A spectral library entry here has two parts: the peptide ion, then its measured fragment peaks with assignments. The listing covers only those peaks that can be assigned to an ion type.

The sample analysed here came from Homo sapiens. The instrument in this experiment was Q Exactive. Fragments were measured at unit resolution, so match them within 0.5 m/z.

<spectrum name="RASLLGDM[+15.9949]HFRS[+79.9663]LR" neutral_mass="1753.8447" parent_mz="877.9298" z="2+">
<moz>129.1 175.1 200.1 228.1 428.2 541.3 611.3 713.3 997.5 1214.6 1215.6 1327.7 1328.7</moz>
<I>606 418 625 175 785 556 294 193 293 1000 491 576 221</I>
<assignment>"a(1)" "y(1)" "a(2)" "b(2)" "b(4)" "b(5)" "y(4)" "b(7)" "b(9)" "y(9)" "y(9) M+1" "y(10)" "y(10) M+1"</assignment>
</spectrum>
Estimated confidence: high, 99%